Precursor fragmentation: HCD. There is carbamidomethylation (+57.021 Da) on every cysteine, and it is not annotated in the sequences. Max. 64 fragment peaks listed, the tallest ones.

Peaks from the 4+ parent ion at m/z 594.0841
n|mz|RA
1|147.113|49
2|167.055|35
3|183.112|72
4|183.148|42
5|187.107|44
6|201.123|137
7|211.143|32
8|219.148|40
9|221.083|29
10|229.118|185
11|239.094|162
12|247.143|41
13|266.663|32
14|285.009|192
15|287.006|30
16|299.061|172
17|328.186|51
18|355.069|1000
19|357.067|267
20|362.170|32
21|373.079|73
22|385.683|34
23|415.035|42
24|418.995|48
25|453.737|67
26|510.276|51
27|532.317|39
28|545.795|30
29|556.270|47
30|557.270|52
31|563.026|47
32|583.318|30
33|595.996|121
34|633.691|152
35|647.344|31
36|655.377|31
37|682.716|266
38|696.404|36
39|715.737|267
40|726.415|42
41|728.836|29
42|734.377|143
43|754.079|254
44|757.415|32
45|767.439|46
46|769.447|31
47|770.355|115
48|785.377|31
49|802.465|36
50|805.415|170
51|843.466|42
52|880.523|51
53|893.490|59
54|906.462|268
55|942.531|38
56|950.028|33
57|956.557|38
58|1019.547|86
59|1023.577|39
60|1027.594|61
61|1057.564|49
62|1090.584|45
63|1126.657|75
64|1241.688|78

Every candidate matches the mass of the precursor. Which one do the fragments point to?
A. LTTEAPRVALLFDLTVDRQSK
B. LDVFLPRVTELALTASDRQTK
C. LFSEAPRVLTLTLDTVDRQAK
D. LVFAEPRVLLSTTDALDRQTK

LDVFLPRVTELALTASDRQTK, candidate B. b and y ions matched to peaks: 2 for A, 22 for B, 2 for C and 5 for D.

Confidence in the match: 0.99
Annotated peaks:
906.462,y8
715.737,y19 3+
682.716,y18 3+
754.079,y20 3+
229.118,b2
805.415,y7
633.691,y17 3+
734.377,y6
201.123,a2
595.996,y16 3+
1019.547,y9
453.737,y8 2+
893.490,y16 2+
510.276,y9 2+
328.186,b3
147.113,y1
1090.584,y10
183.148,int. LP-CO
247.143,int. VF
219.148,int. VF-CO
1023.577,y18 2+
532.317,y4
696.404,int. PRVTEL
950.028,y17 2+
362.170,int. DVF
266.663,y4 2+
211.143,int. LP
647.344,y5
545.795,y10 2+
583.318,int. PRVTE